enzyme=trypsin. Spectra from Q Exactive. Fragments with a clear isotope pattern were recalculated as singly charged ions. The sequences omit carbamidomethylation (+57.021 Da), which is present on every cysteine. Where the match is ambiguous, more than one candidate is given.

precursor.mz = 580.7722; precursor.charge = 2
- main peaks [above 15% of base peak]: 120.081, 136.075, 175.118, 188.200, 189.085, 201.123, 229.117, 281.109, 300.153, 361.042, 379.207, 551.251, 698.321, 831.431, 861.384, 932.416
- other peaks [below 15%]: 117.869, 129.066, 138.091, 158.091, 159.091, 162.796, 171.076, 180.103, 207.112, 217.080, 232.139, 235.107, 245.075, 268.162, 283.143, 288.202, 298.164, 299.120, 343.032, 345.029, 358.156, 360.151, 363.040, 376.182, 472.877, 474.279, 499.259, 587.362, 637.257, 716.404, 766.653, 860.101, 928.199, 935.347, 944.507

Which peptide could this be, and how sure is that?
#1 DLAYFGDFGR (99%)

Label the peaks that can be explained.
120.08 imm. F, 136.08 imm. Y, 158.09 y1-NH3, 175.12 y1, 201.12 a2, 207.11 internal-AY-CO, 229.12 b2, 232.14 y2, 235.11 internal-AY, 300.15 b3, 379.21 y3, 551.25 y5, 698.32 y6, 861.38 y7, 932.42 y8

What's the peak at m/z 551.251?
That's y5 at m/z 551.251, in other words the last 5 residues (GDFGR), charge 1+.

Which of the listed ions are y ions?
y1, y2, y3, y5, y6, y7 and y8.